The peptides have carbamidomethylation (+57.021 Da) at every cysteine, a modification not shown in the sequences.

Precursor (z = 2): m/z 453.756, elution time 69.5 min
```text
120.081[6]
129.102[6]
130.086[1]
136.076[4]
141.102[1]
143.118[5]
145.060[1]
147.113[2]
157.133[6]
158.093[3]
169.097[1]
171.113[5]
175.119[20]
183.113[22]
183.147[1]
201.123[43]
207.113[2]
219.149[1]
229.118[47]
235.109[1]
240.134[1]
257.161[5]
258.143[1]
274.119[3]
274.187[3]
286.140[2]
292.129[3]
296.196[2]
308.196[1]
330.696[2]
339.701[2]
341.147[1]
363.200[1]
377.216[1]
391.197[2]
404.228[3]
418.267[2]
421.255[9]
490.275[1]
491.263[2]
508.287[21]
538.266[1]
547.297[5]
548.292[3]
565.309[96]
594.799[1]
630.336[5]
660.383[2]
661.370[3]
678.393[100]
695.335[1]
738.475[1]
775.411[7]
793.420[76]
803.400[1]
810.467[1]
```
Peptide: LDLGSFVR (99%)
Monoisotopic mass: 905.4971 Da; Bonds covered: 7 of 7; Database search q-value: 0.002; Order taken from the database: none
Marked peaks: y6 678.393 | y5 565.309 | y7 793.420 | b2 229.118 | a2 201.123 | y4 508.287 | y1 175.119 | y3 421.255 | y7-18 775.411 | imm(F) 120.081 | int LG 171.113 | y2-17 257.161 | y5-18 547.297 | int LG-28 143.118 | y6-17 661.370 | y2 274.187 | y3-17 404.228 | y1-17 158.093 | int GSF-18 274.119 | int GSF 292.129 | y6-18 660.383 | int DLG 286.140 | y6-18(2+) 330.696 | int GSFV 391.197 | y6(2+) 339.701 | y4-17 491.263 | int SF-28 207.113 | int LGS 258.143 | int SF 235.109 | int GS 145.060 | int LGS-18 240.134 | y4-18 490.275

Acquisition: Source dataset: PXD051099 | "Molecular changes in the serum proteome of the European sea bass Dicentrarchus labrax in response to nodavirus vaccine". In terms of species, the sample is from Dicentrarchus labrax. Sample conditions: material: blood serum. Digest: trypsin. Instrument | Orbitrap Exploris 480.